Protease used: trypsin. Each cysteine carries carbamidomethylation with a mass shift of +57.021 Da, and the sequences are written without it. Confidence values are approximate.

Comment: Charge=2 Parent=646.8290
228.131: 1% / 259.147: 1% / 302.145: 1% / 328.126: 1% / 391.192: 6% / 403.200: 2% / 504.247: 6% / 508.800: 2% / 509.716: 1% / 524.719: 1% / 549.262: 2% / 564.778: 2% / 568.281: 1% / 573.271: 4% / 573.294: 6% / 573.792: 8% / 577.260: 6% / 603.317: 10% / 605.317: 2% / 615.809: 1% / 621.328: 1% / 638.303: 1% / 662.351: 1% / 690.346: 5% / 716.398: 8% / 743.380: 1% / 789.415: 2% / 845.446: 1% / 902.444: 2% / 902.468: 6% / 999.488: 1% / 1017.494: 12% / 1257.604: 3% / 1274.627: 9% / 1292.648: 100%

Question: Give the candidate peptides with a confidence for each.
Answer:
1. FKDGEIVTNGGR	99%

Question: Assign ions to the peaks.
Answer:
b2-NH3	259.15
b3	391.19
y4	403.20
y5	504.25
a5	549.26
y11-NH3++	564.78
y11++	573.29
y11++ iso1	573.79
b5	577.26
y6	603.32
a6	662.35
b6	690.35
y7	716.40
b7	789.42
y8	845.45
y9	902.47
y10-H2O	999.49
y10	1017.49
precursor	1292.65

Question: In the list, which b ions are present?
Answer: b3, b5, b6 and b7.

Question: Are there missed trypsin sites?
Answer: Total missed: 1 (after K2).

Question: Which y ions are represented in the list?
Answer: y4, y5, y6, y7, y8, y9, y10 and y11.